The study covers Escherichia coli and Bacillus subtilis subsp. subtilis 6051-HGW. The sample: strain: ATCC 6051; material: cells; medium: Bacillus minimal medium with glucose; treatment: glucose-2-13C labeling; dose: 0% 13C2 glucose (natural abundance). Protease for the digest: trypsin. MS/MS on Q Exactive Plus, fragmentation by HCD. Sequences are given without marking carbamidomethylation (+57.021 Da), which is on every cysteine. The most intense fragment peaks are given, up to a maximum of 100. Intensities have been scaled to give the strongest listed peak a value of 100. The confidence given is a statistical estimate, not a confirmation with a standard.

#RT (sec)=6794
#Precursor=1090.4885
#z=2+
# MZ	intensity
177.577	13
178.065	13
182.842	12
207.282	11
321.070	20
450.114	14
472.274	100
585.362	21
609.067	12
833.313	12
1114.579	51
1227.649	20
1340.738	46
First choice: CCESGDMLIWDIDLPEVK (very likely, 90%)
Chemical formula: C93H146N22O32S3; Mass error: -0.5 ppm; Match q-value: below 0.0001; Protein match: Diaminopimelate decarboxylase (lysA, P23630); Position in protein: 360-377; Measured neutral mass: 2178.962 Da
Fragment matches:
- b2, 321.070
- b3, 450.114
- y4, 472.274
- y5, 585.362
- y9, 1114.579
- y10, 1227.649
- y11, 1340.738